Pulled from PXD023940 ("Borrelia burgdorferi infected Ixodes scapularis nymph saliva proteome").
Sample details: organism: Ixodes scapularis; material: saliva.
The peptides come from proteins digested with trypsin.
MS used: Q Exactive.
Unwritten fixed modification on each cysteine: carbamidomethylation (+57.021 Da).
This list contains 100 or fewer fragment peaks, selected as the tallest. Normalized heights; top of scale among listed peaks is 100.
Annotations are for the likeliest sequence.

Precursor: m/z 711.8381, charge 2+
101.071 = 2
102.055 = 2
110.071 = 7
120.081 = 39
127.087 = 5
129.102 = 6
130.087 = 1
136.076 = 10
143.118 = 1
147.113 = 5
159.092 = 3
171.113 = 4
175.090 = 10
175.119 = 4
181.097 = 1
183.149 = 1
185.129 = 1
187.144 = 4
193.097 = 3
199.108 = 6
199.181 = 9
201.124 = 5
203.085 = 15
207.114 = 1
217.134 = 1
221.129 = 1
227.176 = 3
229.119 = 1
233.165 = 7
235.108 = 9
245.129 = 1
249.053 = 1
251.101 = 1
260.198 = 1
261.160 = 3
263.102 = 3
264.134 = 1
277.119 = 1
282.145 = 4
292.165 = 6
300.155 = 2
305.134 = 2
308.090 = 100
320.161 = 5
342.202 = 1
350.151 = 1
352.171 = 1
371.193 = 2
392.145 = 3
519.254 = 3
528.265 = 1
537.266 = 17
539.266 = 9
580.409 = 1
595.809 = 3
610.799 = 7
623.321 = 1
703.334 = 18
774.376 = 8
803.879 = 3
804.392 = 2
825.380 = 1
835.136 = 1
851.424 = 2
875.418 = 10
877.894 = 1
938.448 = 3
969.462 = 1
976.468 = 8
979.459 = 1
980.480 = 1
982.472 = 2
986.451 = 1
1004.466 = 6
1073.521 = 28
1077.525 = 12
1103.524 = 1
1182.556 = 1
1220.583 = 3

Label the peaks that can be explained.
120.081 immonium F, 1073.521 y(9), 703.334 y(5), 537.266 y(9)(2+), 203.085 b(2), 175.090 a(2), 875.418 y(7), 976.468 y(8), 774.376 y(6), 610.799 y(10)(2+), 175.119 y(1), 282.145 internal-PTT-H2O, 159.092 immonium W, 1220.583 y(10), 371.193 internal-PTTA, 300.155 internal-PTT, 350.151 b(3), 528.265 y(9)-H2O(2+)

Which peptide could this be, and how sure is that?
AMFPTTAPNMWR (99%)

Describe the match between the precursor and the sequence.
The theoretical value, m/z 711.8365, yields a relative error of +2.3 ppm.

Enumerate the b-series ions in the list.
b2 and b3.

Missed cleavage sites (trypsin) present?
No, none.

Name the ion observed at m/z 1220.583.
m/z 1220.583: y(10), the last 10 residues (FPTTAPNMWR), charge 1+.